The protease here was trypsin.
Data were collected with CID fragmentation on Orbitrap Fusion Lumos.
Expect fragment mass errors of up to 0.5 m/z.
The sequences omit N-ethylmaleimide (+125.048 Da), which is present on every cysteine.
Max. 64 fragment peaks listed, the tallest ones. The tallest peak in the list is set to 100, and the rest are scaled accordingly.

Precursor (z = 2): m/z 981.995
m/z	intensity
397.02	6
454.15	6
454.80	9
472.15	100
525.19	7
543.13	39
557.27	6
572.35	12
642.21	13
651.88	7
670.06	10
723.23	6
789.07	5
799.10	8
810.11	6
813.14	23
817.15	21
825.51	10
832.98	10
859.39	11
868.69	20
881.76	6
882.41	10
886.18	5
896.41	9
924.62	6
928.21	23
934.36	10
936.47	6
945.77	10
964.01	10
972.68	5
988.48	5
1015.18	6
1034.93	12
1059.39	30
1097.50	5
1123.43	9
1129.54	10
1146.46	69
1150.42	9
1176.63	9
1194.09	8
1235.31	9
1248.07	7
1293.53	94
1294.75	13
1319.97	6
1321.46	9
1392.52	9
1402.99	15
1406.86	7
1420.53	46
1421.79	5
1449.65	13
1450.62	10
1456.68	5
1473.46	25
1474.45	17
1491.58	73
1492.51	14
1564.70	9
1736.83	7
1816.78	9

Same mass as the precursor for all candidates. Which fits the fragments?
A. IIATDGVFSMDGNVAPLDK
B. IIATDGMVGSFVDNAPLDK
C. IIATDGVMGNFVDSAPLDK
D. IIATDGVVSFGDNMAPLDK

Answer: A, IIATDGVFSMDGNVAPLDK. A count of matched b and y ions gives 21 for A, 12 for B, 14 for C and 14 for D.

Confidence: 99%
Peak assignments: 454.15: y4-H2O+; 472.15: y4+; 525.19: y5-H2O+; 543.13: y5+; 642.21: y6+; 868.69: y17++; 928.21: y9+; 1059.39: y10+; 1146.46: y11+; 1150.42: b11+; 1293.53: y12+; 1321.46: b13+; 1392.52: y13+; 1420.53: b14+; 1449.65: y14+; 1450.62: y14+ iso1; 1491.58: b15+; 1492.51: b15+ iso1; 1564.70: y15+; 1736.83: y17+; 1816.78: b18+